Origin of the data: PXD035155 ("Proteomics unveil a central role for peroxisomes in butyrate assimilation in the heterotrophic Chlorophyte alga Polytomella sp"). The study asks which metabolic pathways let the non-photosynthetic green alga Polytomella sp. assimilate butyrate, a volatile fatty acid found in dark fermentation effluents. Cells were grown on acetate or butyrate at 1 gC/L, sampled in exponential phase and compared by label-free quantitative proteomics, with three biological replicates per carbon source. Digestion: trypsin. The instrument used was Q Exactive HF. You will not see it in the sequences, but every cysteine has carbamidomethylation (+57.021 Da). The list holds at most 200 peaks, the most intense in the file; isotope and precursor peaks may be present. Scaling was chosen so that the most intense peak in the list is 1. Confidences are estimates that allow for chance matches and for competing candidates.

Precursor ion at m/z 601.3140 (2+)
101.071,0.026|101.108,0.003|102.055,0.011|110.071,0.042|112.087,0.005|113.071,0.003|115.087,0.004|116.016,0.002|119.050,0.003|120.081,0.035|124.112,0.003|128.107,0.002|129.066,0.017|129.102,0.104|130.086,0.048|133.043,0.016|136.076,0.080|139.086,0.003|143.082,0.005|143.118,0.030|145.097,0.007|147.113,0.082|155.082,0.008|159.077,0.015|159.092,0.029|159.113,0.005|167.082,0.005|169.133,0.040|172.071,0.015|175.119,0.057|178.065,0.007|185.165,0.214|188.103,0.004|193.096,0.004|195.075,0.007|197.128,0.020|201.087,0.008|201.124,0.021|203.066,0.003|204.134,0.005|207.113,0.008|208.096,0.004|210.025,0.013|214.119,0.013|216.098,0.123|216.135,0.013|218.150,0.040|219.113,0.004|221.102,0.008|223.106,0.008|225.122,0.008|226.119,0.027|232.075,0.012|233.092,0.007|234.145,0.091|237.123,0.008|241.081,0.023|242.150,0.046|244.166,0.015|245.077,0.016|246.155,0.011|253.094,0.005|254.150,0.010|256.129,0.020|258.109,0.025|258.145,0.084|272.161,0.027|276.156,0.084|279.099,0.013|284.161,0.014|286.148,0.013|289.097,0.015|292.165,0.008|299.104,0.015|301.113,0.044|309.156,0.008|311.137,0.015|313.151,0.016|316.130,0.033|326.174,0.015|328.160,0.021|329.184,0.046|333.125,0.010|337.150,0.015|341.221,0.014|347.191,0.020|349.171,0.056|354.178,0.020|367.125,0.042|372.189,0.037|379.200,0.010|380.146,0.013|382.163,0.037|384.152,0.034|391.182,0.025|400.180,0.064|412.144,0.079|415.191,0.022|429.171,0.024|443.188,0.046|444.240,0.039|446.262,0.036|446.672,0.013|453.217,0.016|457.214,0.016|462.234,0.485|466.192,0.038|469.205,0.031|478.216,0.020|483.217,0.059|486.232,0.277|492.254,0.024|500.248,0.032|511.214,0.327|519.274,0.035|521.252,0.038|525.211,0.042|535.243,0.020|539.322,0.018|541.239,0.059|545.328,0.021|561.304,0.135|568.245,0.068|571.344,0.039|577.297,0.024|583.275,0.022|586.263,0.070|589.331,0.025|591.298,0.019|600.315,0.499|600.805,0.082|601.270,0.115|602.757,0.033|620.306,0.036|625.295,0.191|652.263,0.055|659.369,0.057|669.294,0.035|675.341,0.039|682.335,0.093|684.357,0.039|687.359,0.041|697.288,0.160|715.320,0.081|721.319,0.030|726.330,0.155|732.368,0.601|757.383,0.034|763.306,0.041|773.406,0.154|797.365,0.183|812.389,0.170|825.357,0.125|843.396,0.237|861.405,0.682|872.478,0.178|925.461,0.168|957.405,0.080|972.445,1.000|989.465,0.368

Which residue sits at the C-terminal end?
Lysine, written K.

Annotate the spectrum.
147.113 is y1, 276.156 is y2, 462.234 is y3, 561.304 is y4, 675.341 is y5, 732.368 is y6, 861.405 is y7, 989.465 is y8, 341.221 is b3, 129.102 is y1-H2O, 130.086 is y1-NH3, 258.145 is y2-H2O, 843.396 is y7-H2O, 972.445 is y8-NH3, 486.232 is y8-H2O 2+, 185.165 is a2, 172.071 is GN internal, 214.119 is NV internal, 242.150 is LQ internal, 258.109 is QE internal, 301.113 is EGN internal, 316.130 is WE internal, 400.180 is EGNV internal, 429.171 is QEGN internal, 101.071 is imm Q, 101.108 is imm K, 102.055 is imm E, 159.092 is imm W

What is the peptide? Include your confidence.
VLQEGNVWEK
ID confidence: near certain, 99%

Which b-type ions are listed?
b3.